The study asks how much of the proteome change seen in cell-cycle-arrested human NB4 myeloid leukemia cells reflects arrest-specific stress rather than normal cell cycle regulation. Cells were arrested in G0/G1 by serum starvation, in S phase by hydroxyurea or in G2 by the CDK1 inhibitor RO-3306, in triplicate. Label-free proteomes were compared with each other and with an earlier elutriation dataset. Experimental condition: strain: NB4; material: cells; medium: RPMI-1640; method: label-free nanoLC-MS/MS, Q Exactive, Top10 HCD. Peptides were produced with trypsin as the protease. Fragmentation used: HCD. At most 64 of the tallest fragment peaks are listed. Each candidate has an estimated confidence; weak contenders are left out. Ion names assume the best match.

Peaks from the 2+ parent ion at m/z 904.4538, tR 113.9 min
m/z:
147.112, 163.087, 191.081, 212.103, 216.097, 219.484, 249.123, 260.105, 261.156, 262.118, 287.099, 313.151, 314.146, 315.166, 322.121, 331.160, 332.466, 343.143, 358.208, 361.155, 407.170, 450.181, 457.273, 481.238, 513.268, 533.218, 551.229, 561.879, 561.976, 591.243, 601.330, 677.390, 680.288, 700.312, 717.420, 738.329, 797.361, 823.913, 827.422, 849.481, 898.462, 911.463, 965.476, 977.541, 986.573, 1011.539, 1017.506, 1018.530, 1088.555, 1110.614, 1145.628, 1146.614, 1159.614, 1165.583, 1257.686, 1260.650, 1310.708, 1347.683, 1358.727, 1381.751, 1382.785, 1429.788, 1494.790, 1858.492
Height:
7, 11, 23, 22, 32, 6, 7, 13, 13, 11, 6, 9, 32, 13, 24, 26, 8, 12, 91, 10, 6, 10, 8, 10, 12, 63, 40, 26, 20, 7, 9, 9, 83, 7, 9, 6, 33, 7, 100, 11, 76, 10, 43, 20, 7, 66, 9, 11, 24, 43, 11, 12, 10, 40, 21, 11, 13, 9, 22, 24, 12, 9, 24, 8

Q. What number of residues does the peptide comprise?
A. A total of 16 residues.

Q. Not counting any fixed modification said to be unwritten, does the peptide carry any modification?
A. Yes, specifically carbamylation on the N-terminus.

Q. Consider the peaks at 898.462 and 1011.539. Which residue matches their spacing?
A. Delta = 113.077; match: leucine or isoleucine (L/I) (residue mass 113.084).

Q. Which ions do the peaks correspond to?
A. 147.112 [y1]; 261.156 [y2]; 358.208 [y3]; 457.273 [y4]; 601.330 [y6]; 827.422 [y8]; 898.462 [y9]; 1011.539 [y10]; 1110.614 [y11]; 1257.686 [y12]; 1358.727 [y13]; 191.081 [b1]; 322.121 [b2]; 450.181 [b3]; 551.229 [b4]; 797.361 [b6]; 533.218 [b4-H2O]; 680.288 [b5-H2O]; 163.087 [a1]; 212.103 [int PN]; 249.123 [int TF]; 260.105 [int MQ]; 343.143 [int MQT-H2O]; 361.155 [int MQT]

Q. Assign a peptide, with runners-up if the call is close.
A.
- (carb)-FMQTFVLAPEGSVPNK: near certain